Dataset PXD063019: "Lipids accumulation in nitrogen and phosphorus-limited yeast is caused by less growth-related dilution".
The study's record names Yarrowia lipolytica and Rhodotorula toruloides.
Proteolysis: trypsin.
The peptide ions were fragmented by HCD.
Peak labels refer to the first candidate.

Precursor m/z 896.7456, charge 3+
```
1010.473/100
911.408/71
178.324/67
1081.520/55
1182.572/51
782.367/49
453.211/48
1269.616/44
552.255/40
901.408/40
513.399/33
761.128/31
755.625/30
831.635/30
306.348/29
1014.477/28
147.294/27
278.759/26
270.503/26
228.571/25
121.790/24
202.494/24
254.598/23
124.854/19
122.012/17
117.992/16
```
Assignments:
y3	453.211
y6	782.367
b10	901.408
y7	911.408
y8	1010.473
b11	1014.477
y9	1081.520
y10	1182.572
y11	1269.616
Peptide call: QPASNASTSGIGSSSSSTAVEETVYDR - probable, 90%
PTMs: none; Chemical formula: C108H174N32O48; Theoretical neutral mass: 2687.2158 Da; Explained intensity: 50%; Backbone bonds with an ion: 9 of 26; Neutral mass: 2687.215 Da; Stretches of unproven order: Q1-G10, G12-S16, E22-V24, Y25-R27